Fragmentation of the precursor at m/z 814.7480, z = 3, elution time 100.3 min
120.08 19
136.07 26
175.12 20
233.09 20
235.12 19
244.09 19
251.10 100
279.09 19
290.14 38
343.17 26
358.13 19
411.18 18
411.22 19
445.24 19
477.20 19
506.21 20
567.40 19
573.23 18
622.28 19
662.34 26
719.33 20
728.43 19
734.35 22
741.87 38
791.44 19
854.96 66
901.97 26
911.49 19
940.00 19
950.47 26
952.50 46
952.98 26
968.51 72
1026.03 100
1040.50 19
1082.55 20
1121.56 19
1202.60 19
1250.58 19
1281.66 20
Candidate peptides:
1) DYIDGGLLLNSPYFSVLREDR (very high, 99%)
PTMs: none | Elemental formula: C110H168N28O35 | Mass error: -0.2 ppm | Bonds covered: 10 of 20 | Neutral mass: 2441.222 Da | Order taken from the database: D1-Y2, N10-S11, P12-E19
Fragment annotation:
175.12,y1
290.14,y2
1281.66,y10
741.87,y12²⁺
854.96,y14²⁺
911.49,y15²⁺
940.00,y16²⁺
968.51,y17²⁺
1026.03,y18²⁺
1082.55,y19²⁺
279.09,b2
251.10,a2
136.07,Imm-Y

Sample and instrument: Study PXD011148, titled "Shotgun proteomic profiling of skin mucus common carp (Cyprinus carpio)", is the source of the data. Organism of origin: Cyprinus carpio. Conditions of this sample: material: skin mucus; treatment: Ichthyophthirius multifiliis exposure by cohabitation; time: 1 day post-exposure; group: exposed 1 day. Cleaved with trypsin. Note that the instrument was TripleTOF 5600.